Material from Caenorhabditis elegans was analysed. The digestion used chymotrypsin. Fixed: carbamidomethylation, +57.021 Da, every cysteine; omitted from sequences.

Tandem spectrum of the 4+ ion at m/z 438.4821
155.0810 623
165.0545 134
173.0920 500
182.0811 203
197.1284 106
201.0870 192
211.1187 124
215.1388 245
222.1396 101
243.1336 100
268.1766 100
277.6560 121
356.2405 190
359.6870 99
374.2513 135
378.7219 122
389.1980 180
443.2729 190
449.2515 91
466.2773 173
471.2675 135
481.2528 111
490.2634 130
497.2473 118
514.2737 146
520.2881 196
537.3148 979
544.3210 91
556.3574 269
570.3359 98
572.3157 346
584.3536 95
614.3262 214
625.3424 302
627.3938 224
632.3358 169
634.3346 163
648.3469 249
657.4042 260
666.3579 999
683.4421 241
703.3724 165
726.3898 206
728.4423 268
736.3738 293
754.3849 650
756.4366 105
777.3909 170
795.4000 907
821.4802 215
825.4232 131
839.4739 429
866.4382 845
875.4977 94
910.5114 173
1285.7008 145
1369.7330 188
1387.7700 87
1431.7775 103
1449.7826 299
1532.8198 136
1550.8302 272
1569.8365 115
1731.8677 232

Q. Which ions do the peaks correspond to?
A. {"y1 +Y": 182.08, "y3 +RK": 466.28, "y4 +A": 537.31, "y5 +E": 666.36, "y6 +E": 795.40, "y7 +A": 866.44, "y8 2+ +I": 490.26, "y12": 1449.78, "y13 +T": 1550.83, "b2 +EA": 201.09, "b13 3+": 481.25, "b14 +K": 1569.84, "y3-NH3": 449.25, "y4-NH3": 520.29, "y5-H2O": 648.35, "y6-H2O": 777.39, "y6-H2O 2+": 389.20, "y12-H2O": 1431.78, "y13-H2O": 1532.82, "b5-H2O": 497.25, "b6-H2O": 625.34, "b7-H2O": 754.38, "a2": 173.09, "EI-CO internal": 215.14, "EI internal": 243.13, "ARK internal": 356.24, "TGRK internal": 443.27, "GRKE internal": 471.27}

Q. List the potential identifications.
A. EATGRKEIAEEARKY (0.99)

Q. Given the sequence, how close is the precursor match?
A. -1.0 ppm, based on a calculated m/z of 438.4825.

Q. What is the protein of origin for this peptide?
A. Probable aconitate hydratase, mitochondrial (aco-2, P34455), residues 305 to 319.

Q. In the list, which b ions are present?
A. b2, b13 and b14.

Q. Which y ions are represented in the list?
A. y1, y3, y4, y5, y6, y7, y8, y12 and y13.